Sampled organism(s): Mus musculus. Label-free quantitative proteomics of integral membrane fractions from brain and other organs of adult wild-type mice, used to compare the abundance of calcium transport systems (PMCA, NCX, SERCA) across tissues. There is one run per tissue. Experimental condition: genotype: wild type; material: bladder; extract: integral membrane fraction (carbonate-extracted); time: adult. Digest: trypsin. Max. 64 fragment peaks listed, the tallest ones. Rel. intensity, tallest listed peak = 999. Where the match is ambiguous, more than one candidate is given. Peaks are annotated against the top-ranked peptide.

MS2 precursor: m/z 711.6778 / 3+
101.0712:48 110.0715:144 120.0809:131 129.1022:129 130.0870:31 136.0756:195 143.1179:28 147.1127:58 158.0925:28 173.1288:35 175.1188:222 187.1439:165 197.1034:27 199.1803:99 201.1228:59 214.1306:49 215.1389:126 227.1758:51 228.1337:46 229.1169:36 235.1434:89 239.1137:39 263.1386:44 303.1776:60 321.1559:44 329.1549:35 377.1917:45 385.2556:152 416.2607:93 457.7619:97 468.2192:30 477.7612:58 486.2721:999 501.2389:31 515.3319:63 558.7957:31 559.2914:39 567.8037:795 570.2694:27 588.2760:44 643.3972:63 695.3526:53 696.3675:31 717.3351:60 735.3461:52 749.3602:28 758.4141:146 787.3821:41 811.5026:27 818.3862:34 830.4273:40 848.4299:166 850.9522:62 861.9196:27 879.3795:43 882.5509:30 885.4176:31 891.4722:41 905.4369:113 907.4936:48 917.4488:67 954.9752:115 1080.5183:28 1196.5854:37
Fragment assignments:
101.07	Q immonium
110.07	H immonium
120.08	F immonium
136.08	Y immonium
158.09	y(1)-NH3
175.12	y(1)
214.13	int(GR)
228.13	int(QV)
235.14	a(2)
239.11	int(TH)
263.14	b(2)
303.18	y(2)
329.15	int(GRD)
377.19	int(YGR)
416.26	y(3)
457.76	y(7) 2+
477.76	y(8)-NH3 2+
486.27	y(8) 2+
515.33	y(4)
558.80	y(9)-H2O 2+
559.29	y(9)-NH3 2+
567.80	y(9) 2+
570.27	b(5)-H2O
588.28	b(5)
717.34	b(6)-H2O
735.35	b(6)
758.41	y(6)
848.43	b(7)
885.42	y(14) 2+
Best candidate: VYTHSFLC[+47.9847]YGRDQVLQR
Certainty: 0.90
Calculated monoisotopic mass: 2132.0109 Da; Explained intensity: 66%; Bond coverage: 13 of 16; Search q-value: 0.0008; From protein: Ectonucleoside triphosphate diphosphohydrolase 2 (Entpd2, O55026); Residues: 235-251; Order taken from the database: V1-Y2, H4-S5, D12-Q13